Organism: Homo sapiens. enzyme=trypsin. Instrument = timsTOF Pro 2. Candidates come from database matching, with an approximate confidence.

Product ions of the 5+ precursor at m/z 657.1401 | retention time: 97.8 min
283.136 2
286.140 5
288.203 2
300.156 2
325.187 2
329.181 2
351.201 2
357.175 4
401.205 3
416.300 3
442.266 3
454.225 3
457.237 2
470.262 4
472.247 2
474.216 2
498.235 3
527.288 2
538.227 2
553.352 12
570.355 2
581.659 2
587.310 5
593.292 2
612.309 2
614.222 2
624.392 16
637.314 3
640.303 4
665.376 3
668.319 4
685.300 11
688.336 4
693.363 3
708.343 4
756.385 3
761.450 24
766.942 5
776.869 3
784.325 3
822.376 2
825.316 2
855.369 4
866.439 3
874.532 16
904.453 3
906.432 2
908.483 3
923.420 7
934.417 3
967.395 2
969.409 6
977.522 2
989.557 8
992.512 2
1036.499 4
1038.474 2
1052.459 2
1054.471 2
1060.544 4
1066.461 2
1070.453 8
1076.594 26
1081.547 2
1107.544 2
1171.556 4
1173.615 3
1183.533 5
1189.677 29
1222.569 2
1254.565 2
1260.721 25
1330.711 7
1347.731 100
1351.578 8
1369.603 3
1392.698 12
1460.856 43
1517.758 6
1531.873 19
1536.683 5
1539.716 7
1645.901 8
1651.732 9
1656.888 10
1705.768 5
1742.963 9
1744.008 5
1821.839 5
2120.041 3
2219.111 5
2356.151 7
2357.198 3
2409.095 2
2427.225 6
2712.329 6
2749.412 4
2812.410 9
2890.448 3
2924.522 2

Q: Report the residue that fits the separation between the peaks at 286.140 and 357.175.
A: Observed 71.035, residue mass 71.037, matched to alanine (A).

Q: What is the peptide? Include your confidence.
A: VADALTNAVAHVDDM(ox)PNALSALSDLHAHKLR
P(correct): 99%

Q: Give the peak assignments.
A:
1347.731 y12
1460.856 y13
1189.677 y10
1076.594 y9
1260.721 y11
761.450 y6
1531.873 y14
624.392 y5
874.532 y7
553.352 y4
1392.698 b14
1742.963 y16
2812.410 y26
989.557 y8
1645.901 y15
1539.716 b15
1330.711 y12-NH3
2356.151 y21
2712.329 b27-NH3
2427.225 y22
1821.839 b18
286.140 b3
2219.111 y20
668.319 b7-NH3
688.336 b14-NH3++
357.175 b4
1060.544 y19++
470.262 b5
756.385 b8
866.439 y24+++
401.205 internal DALT
665.376 y12-H2O++
2120.041 y19
416.300 y3
904.453 y25+++
442.266 a5
908.483 b10-H2O
288.203 y2
1038.474 b21-NH3++
300.156 internal DAL
329.181 a4
581.659 y16+++

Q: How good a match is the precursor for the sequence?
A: The computed m/z is 657.1397; the error is therefore +0.6 ppm.